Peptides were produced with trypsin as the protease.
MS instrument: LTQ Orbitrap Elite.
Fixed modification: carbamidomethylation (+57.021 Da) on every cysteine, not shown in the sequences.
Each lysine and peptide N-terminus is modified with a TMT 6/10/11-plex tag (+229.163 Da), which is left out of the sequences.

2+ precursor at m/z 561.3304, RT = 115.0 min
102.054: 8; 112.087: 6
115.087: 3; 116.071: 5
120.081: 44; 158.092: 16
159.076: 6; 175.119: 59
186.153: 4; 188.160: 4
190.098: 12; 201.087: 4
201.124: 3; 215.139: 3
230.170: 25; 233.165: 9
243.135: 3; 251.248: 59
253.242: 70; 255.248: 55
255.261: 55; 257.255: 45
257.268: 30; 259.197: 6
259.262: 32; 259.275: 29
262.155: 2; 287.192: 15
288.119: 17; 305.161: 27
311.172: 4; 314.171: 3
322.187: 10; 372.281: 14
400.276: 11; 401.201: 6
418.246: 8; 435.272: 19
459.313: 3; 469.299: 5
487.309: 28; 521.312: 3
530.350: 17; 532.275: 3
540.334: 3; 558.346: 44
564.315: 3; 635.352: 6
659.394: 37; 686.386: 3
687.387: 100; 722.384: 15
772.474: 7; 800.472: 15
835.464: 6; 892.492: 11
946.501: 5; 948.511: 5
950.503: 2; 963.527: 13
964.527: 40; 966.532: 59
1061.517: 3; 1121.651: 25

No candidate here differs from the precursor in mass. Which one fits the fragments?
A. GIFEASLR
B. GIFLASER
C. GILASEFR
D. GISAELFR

D. The b and y ions that match come to 5 for A, 5 for B, 7 for C and 13 for D.

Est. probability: 0.99
Annotation: [(687.387, "b5"), (175.119, "y1"), (120.081, "immonium F"), (558.346, "b4"), (659.394, "a5"), (487.309, "b3"), (305.161, "y2-NH3"), (1121.651, "parent"), (230.170, "intact tag"), (435.272, "y3"), (530.350, "a4"), (288.119, "internal SAE"), (158.092, "y1-NH3"), (287.192, "b1"), (800.472, "b6"), (722.384, "y6"), (372.281, "a2"), (400.276, "b2"), (322.187, "y2"), (102.054, "immonium E"), (418.246, "y3-NH3"), (772.474, "a6"), (835.464, "y7"), (635.352, "y5"), (401.201, "internal ISAE"), (112.087, "immonium R-NH3"), (259.197, "a1"), (469.299, "b3-H2O"), (540.334, "b4-H2O"), (314.171, "internal AEL"), (459.313, "a3"), (564.315, "y4")]